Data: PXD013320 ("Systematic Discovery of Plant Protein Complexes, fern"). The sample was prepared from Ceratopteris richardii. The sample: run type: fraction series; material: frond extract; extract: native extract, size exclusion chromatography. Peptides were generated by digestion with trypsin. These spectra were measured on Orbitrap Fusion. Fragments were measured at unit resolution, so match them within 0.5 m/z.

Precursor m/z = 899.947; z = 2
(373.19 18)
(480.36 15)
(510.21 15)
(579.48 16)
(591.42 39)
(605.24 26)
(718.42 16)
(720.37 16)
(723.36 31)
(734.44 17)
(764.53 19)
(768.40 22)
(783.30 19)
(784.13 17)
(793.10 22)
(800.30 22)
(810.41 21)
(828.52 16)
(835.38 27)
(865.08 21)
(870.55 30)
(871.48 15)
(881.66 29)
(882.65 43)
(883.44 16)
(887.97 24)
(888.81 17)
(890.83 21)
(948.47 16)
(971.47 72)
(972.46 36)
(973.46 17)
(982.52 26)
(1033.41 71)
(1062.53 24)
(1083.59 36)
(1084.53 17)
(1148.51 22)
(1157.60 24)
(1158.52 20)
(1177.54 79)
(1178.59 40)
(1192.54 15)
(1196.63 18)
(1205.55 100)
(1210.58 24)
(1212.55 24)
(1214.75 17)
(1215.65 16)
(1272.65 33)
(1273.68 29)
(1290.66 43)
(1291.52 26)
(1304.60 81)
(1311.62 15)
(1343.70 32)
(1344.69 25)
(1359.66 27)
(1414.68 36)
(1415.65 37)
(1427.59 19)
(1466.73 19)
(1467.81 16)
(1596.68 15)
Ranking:
1. N[Deamidated]GVIAADSVTFNYLEGK | 80%
Measured neutral mass: 1797.879 Da
Peak labels: b6-NH3 at 510.21 | y10++ at 579.48 | y6 at 723.36 | y14++ at 764.53 | b9-H2O at 810.41 | b9 at 828.52 | y7 at 870.55 | y7 13C at 871.48 | p-H2O++ at 890.83 | y8 at 971.47 | y8 13C at 972.46 | y10 at 1157.60 | y10 13C at 1158.52 | y11 at 1272.65 | y11 13C at 1273.68 | y12 at 1343.70 | y12 13C at 1344.69 | y13 at 1414.68 | y13 13C at 1415.65 | b14 at 1466.73 | b14 13C at 1467.81